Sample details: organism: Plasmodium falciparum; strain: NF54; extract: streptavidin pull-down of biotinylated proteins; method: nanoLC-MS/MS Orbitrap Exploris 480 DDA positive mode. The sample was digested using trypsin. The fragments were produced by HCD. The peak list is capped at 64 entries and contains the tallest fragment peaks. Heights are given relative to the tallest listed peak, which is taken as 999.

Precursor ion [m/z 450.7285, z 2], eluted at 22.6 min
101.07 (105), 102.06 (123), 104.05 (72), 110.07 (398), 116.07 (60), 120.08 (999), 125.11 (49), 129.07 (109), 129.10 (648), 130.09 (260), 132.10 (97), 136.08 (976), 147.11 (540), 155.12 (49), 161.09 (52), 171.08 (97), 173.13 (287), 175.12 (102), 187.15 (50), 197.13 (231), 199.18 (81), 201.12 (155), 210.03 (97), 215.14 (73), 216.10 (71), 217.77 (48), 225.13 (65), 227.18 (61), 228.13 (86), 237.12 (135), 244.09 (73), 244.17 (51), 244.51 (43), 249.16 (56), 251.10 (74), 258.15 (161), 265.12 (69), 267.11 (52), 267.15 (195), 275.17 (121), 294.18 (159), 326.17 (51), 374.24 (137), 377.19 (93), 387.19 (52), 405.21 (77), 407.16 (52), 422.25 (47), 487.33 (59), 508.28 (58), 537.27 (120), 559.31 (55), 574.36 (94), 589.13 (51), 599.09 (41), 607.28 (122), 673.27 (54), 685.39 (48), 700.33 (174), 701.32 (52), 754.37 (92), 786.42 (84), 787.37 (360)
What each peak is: 147.11 -> y1 +K; 294.18 -> y2 +F; 537.27 -> y4 +DQ; 700.33 -> y5 +Y; 787.37 -> y6 +S; 201.12 -> b2 +LS; 129.10 -> y1-H2O; 130.09 -> y1-NH3; 405.21 -> y3-NH3; 173.13 -> a2; 216.10 -> internal DQ-CO; 244.09 -> internal DQ; 251.10 -> internal SY; 407.16 -> internal YDQ; 101.07 -> imm. Q; 120.08 -> imm. F; 136.08 -> imm. Y
Matches: {"LSYDQFK": "very high, 99%"}
Mass error: +4.0 ppm
Bonds covered: 5 of 6
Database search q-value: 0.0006
Observed mass: 899.442 Da